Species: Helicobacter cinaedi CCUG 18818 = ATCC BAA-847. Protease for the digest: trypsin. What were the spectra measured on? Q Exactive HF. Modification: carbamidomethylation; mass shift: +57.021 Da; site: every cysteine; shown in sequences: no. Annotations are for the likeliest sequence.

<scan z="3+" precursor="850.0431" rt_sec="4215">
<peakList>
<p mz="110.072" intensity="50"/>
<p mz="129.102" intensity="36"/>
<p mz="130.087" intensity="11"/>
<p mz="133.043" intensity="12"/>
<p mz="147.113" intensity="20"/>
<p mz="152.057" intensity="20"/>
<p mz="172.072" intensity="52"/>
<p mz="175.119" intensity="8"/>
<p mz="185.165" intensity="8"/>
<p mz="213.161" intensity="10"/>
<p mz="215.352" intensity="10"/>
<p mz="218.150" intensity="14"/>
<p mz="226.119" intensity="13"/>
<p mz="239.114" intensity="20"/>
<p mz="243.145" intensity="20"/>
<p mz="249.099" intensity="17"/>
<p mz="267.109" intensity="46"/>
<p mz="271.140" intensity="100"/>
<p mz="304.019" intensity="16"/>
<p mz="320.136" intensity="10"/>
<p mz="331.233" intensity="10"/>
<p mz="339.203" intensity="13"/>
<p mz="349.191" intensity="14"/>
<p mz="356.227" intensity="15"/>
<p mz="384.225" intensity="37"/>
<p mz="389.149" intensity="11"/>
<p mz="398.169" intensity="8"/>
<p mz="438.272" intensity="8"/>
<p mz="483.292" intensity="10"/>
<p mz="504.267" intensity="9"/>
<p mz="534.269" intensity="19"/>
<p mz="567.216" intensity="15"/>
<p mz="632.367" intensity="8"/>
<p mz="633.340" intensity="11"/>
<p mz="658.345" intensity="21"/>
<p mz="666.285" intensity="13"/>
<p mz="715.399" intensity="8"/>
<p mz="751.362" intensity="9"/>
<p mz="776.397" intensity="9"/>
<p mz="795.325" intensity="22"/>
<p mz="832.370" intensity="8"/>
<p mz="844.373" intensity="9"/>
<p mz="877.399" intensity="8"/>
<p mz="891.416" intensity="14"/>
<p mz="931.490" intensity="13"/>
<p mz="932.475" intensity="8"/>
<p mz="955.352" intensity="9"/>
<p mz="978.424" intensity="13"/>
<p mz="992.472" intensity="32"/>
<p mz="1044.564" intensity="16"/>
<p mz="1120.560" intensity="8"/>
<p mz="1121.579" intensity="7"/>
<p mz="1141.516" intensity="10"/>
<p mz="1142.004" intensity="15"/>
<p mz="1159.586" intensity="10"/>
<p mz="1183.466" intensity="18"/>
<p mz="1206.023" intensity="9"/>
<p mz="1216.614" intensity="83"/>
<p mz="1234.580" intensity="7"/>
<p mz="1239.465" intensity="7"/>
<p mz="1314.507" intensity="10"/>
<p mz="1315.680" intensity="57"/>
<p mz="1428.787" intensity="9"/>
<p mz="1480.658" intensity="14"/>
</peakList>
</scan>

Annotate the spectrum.
147.113,y1
218.150,y2
349.191,y3
534.269,y5
776.397,y7
891.416,y8
992.472,y9
1120.560,y10
877.399,y15++
1141.516,y20++
1206.023,y21++
267.109,b2
567.216,b5
666.285,b6
795.325,b7
398.169,b7++
955.352,b8
1183.466,b10
1314.507,b11
129.102,y1-H2O
130.087,y1-NH3
249.099,b2-H2O
320.136,b3-H2O
239.114,a2
844.373,prec-NH3+++
243.145,int. NK
389.149,int. VEC
110.072,imm H
133.043,imm C(cam)

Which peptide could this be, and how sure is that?
HEANDVECIDMNKTDELGQMAK (secure, 99%)

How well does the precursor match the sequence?
Calculated m/z: 850.0419; error: +1.4 ppm.

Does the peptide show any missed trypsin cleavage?
1 missed, following K13.

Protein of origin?
Methyl-accepting chemotaxis protein (HCBAA847_1823, A0AAI8QHS2), residues 373 to 394; it is shared, with other genes numbering 1.

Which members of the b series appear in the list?
b2, b5, b6, b7, b8, b10 and b11.